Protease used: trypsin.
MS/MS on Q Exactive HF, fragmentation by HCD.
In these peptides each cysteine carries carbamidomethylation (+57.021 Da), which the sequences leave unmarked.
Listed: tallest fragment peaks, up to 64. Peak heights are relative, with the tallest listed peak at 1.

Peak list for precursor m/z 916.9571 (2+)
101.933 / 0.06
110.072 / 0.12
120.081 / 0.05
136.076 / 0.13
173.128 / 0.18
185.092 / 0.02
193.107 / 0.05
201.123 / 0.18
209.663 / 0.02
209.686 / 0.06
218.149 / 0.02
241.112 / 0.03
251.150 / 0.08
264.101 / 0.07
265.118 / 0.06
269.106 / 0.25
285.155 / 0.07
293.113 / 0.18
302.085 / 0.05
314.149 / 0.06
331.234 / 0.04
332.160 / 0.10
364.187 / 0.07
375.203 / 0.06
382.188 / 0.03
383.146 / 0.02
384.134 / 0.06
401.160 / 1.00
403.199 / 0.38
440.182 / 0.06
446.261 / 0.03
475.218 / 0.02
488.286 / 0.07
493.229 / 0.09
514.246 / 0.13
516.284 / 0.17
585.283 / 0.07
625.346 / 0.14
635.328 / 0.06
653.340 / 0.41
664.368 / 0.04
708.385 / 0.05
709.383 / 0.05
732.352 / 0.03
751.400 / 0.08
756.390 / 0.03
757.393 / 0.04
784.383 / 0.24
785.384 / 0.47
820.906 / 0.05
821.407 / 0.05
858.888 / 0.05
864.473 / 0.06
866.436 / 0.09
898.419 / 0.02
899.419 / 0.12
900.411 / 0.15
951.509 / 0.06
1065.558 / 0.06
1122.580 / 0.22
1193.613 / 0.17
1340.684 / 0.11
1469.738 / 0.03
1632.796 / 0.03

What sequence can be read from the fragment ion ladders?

With a charge of 2+, the precursor at m/z 916.9571 amounts to 1831.900 Da as a neutral molecule.

The y ions, taken from the C-terminus, build up from water plus a proton (19.018):
y2 218.149: +199.131 = a gap (could be A + K, in either order)
y3 331.234: +113.085 = L/I
y4 446.261: +115.027 = D
y6 664.368: +218.107 = a gap (could be A + F, in either order)
y7 751.400: +87.032 = S
y8 864.473: +113.073 = L/I
y9 951.509: +87.036 = S
y10 1065.558: +114.049 = N
y11 1122.580: +57.022 = G
y12 1193.613: +71.033 = A
y13 1340.684: +147.071 = F
y14 1469.738: +129.054 = E
y15 1632.796: +163.058 = Y
From the last y ion up to MH+: 200.11 = a gap (could be L/I + S, or T + V, in either order)

Start at 1.007 (a proton) and follow the b series from the N-terminus:
b2 201.123: +200.116 = a gap (could be L/I + S, or T + V, in either order)
b3 364.187: +163.064 = Y
b4 493.229: +129.042 = E

That gives [200.116 Da]YEFAGNSLS[218.107 Da]DL[199.131 Da]; these steps do not settle the rest. L is written for L/I.

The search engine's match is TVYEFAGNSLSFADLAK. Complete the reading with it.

TV accounts for the 200.116 gap (calc. 200.116).
FA accounts for the 218.107 gap (calc. 218.106).
AK accounts for the 199.131 gap (calc. 199.132).
Calculated mass 1831.899 Da; observed 1831.900 Da.

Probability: 99%
Interpreted peaks:
218.15: y2
331.23: y3
446.26: y4
664.37: y6
751.40: y7
864.47: y8
951.51: y9
1065.56: y10
1122.58: y11
1193.61: y12
1340.68: y13
1469.74: y14
1632.80: y15
866.44: y16^2
201.12: b2
364.19: b3
493.23: b4
475.22: b4-H2O
173.13: a2
440.18: int. YEF
120.08: imm. F
136.08: imm. Y